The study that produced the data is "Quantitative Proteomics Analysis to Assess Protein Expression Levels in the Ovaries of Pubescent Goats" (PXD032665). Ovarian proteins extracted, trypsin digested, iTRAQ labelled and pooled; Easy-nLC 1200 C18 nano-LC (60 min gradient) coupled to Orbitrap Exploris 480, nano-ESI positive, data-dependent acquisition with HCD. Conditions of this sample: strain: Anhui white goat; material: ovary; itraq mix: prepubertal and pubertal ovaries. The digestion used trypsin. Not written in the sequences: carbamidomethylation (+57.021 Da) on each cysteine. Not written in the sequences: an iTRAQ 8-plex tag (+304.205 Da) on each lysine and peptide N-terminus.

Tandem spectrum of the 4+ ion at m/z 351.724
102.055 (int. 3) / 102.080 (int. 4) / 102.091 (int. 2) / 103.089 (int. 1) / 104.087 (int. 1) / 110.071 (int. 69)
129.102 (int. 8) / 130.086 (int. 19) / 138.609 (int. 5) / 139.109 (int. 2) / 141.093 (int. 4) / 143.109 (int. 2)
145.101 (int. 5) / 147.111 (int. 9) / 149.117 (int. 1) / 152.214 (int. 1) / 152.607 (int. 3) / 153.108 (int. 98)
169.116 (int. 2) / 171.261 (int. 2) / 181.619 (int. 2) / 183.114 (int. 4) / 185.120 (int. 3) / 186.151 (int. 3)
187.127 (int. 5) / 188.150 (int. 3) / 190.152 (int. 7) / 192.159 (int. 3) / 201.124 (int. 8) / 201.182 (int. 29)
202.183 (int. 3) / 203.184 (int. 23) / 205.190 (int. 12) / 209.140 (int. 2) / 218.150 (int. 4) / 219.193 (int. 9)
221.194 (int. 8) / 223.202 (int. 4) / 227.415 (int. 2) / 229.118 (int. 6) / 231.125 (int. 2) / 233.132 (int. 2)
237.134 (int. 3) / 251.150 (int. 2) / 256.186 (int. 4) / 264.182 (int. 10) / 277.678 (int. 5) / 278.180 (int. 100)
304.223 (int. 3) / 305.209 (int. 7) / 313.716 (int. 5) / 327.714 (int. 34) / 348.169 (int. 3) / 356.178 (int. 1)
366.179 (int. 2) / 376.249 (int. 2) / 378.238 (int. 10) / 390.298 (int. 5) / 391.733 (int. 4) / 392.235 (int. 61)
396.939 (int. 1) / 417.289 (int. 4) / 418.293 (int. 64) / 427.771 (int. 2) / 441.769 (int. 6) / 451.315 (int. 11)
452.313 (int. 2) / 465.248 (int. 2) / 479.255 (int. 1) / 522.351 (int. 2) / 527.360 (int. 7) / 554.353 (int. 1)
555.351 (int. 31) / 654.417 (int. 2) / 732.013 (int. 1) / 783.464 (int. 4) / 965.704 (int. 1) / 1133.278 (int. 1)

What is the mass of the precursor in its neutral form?
The expression (m/z − 1.00728) × 4 evaluates to 1402.867 Da.

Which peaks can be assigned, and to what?
451.315 (y1 +K), 522.351 (y2 +A), 418.293 (b1 +L), 555.351 (b2 +H), 278.180 (b2^2), 654.417 (b3 +V), 327.714 (b3^2), 783.464 (b4 +E), 392.235 (b4^2), 441.769 (b5^2 +V), 390.298 (a1), 527.360 (a2), 201.124 (internal VE-CO), 209.140 (internal HV-CO), 229.118 (internal VE), 237.134 (internal HV), 102.055 (imm E), 110.071 (imm H), 305.209 (tag ion)

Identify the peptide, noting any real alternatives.
1. LHVEVAK - high, 98%